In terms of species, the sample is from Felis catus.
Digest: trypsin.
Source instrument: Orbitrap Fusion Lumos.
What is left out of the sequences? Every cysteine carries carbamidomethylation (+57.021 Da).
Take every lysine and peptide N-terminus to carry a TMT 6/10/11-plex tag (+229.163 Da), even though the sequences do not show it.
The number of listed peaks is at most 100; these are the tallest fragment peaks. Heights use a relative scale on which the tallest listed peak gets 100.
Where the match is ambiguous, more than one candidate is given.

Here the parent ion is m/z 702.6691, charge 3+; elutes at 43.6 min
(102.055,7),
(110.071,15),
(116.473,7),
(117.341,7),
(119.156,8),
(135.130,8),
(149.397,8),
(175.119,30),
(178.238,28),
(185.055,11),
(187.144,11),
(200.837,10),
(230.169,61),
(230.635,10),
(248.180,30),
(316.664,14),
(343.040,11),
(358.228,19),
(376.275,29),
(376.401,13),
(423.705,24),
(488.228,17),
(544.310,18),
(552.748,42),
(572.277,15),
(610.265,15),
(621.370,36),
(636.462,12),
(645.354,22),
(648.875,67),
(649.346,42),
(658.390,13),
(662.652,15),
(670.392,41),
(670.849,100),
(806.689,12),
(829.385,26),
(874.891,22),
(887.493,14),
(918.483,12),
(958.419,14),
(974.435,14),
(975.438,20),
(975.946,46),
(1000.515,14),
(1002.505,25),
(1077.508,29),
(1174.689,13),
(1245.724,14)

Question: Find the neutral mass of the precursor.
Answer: The calculation (m/z − 1.00728) × 3 returns 2104.985 Da.

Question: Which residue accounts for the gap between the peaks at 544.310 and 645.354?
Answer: The spacing of 101.044 matches threonine (T), whose residue mass is 101.048.

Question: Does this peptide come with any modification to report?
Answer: No.

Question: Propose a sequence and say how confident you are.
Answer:
* QWTLEDEEEQERER (99%)

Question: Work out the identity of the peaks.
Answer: {"y1+": 175.119, "y3++": 230.635, "y6++": 423.705, "y7+": 975.438, "y7++": 488.228, "y8++": 552.748, "y9++": 610.265, "y13++": 874.891, "b1+": 358.228, "b2+": 544.310, "b3+": 645.354, "b5+": 887.493, "b6+": 1002.505, "y4-NH3+": 572.277, "y6-NH3+": 829.385, "y7-NH3+": 958.419, "E immonium": 102.055, "cleaved tag": 230.169}